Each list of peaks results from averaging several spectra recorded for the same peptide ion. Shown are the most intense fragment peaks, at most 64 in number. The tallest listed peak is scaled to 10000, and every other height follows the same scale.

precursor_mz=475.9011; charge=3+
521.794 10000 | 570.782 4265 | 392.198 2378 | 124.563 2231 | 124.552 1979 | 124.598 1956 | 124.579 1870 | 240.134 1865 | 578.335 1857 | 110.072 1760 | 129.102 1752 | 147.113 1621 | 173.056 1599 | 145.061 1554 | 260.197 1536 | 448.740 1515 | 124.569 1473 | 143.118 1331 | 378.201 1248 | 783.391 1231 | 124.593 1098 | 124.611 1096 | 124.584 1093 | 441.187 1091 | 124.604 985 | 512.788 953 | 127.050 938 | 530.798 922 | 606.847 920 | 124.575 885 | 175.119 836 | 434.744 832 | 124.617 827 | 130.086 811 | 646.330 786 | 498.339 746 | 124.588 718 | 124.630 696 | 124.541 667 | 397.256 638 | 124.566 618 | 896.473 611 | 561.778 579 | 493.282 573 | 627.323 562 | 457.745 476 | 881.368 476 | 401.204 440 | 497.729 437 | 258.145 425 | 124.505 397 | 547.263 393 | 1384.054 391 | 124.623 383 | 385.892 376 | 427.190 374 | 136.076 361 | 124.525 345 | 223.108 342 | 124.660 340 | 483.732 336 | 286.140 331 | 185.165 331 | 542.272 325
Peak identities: 147.11: y1 +K; 260.20: y2 +I; 397.26: y3 +H; 542.27: y8 2+; 570.78: y9 2+ +G; 627.32: y10 2+ +L; 173.06: b2 +DG; 286.14: b3 +L; 129.10: y1-H2O; 130.09: y1-NH3; 493.28: y8-H3PO4 2+; 521.79: y9-H3PO4 2+; 561.78: y9-H2O 2+; 578.34: y10-H3PO4 2+; 606.85: y11-H3PO4 2+; 145.06: a2; 258.15: a3; 110.07: imm(H); 136.08: imm(Y)
Call: DGLGTRYS[Phospho]VHIK (60%); or DGLGT[Phospho]RYSVHIK (35%)
The site of the modification is ambiguous.

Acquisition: The sample was sourced from Escherichia coli. Fragmentation technique: HCD.